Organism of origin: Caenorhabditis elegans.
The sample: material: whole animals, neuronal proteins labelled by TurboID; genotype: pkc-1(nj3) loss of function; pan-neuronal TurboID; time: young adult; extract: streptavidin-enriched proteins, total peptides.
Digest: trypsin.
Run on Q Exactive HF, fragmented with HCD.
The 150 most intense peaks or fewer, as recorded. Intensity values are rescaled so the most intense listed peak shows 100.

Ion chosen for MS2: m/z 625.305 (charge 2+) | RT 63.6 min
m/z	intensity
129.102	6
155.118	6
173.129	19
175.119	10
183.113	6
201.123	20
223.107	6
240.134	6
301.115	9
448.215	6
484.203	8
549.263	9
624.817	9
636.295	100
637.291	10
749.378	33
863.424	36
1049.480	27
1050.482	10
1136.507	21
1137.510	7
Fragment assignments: 175.119: y1 +R; 448.215: y4 +SGE; 549.263: y5 +T; 636.295: y6 +S; 749.378: y7 +I; 863.424: y8 +N; 1049.480: y10 +GE; 1136.507: y11 +S; 201.123: b2 +LS; 183.113: b2-H2O; 240.134: b3-H2O; 484.203: b5-NH3; 173.129: a2; 301.115: internal GEN; 1050.482: y10 isotope; 1137.510: y11 isotope
First choice: LSGENISTSGER [99%]
PTMs: none
Chemical formula: C49H84N16O22
Monoisotopic mass: 1248.5946 Da
Matched intensity: 90%
Bonds covered: 8 of 11
Source protein: Calponin-homology (CH) domain-containing protein (cpn-3, O01542)
Organism: Caenorhabditis elegans
Order not shown by the fragments: G3-E4, S9-E11